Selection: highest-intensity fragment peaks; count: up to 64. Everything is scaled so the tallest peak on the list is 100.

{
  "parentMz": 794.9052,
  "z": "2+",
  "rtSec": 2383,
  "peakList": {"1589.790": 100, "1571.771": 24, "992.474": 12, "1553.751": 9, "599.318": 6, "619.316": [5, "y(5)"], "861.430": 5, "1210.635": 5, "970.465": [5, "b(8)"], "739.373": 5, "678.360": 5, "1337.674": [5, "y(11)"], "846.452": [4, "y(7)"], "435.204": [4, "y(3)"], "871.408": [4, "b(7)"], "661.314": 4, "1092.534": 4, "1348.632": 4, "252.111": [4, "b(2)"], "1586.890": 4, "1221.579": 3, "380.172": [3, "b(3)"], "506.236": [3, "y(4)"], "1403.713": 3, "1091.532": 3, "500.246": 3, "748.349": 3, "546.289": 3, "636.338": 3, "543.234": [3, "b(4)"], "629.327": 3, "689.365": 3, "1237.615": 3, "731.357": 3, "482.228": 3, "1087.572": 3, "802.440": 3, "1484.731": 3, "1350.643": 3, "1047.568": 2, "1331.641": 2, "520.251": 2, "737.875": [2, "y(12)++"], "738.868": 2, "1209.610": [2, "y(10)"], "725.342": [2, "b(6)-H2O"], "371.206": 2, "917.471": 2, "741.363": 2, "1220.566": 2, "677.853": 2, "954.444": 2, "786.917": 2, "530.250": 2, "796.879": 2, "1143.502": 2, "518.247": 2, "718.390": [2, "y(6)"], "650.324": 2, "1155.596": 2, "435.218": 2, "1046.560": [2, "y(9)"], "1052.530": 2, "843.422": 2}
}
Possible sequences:
1) NHQYSLQVLANC[+71.0371]K, probability 99%
Modified residues: propionamide on C12 | Elemental formula: C68H109N21O21S | Theoretical neutral mass: 1587.7828 Da | Mass error: +8.2 ppm | Bond coverage: 9 of 12 | From protein: Ras-specific guanine nucleotide-releasing factor 2 (RASGRF2, O14827) | Location: 342-354 | Species: Homo sapiens | Precursor neutral mass: 1587.796 Da

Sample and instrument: Derived from Homo sapiens. Recorded for this sample: material: cerebral cortex; clinical group: chronic traumatic encephalopathy; extract: sarkosyl-insoluble fraction. Cleavage enzyme: trypsin. Instrument: timsTOF Pro.